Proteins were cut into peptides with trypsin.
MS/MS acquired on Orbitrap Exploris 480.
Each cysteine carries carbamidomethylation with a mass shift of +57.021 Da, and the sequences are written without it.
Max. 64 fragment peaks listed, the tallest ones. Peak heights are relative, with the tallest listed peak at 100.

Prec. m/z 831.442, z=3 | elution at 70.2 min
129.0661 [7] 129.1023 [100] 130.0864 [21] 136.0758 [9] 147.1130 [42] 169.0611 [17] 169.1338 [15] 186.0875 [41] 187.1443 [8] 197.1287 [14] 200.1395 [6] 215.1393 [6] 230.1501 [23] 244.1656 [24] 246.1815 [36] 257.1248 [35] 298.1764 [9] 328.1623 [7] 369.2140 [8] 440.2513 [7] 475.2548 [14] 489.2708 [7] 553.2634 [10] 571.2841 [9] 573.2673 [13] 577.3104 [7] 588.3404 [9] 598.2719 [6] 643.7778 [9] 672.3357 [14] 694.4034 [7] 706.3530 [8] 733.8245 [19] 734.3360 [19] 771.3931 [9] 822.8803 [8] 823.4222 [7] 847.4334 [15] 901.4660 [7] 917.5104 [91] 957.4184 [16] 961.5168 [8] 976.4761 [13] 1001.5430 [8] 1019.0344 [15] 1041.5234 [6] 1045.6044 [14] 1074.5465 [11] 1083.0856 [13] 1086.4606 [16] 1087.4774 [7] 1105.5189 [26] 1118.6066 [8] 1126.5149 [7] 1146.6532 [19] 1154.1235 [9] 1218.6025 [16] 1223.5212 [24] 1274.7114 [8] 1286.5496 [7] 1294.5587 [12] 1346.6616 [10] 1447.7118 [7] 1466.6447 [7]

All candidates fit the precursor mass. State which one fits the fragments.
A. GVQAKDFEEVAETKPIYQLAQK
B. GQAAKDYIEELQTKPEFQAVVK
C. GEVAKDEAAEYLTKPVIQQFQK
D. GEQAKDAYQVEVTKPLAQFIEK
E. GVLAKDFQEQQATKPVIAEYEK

Answer: B
Series b and y, matched ions: 2 for A, 23 for B, 1 for C, 1 for D and 1 for E.

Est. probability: 99%
Assignments: y1 147.1130 | y2 246.1815 | y8 917.5104 | y9 1045.6044 | y10 1146.6532 | y11 1274.7114 | y12++ 694.4034 | y16++ 961.5168 | y17++ 1019.0344 | y18++ 1083.0856 | y19++ 1118.6066 | y20++ 1154.1235 | b2 186.0875 | b3 257.1248 | b4 328.1623 | b6 571.2841 | b8 847.4334 | b9 976.4761 | b10 1105.5189 | b10++ 553.2634 | b11 1218.6025 | b12 1346.6616 | b13 1447.7118 | y1-H2O 129.1023 | y1-NH3 130.0864 | b2-NH3 169.0611 | int(AK) 200.1395 | int(TK) 230.1501 | int(PEFQA) 573.2673 | int(PEFQAV) 672.3357 | Y immonium 136.0758